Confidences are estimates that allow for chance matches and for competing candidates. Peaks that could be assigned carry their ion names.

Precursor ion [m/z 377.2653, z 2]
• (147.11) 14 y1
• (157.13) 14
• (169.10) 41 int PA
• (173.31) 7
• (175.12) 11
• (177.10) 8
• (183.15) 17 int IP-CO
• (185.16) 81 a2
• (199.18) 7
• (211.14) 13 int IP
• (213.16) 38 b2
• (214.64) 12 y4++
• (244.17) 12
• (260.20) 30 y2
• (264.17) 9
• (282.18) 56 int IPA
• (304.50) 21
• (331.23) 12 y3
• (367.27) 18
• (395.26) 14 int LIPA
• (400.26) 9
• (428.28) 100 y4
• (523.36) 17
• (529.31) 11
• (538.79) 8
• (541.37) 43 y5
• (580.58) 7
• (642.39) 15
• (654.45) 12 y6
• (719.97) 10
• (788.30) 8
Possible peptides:
1) VLIPALK (50%)
2) VLLPAIK (50%)
Observed mass: 752.516 Da

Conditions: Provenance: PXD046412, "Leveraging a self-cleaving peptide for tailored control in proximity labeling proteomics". Organism: Homo sapiens. Recorded for this sample: material: cells; extract: streptavidin pull-down of biotinylated proteins. The peptides result from digestion with trypsin. For these measurements the instrument was Q Exactive HF. Where isotope peaks gave a fragment's charge, it was converted to its singly charged m/z.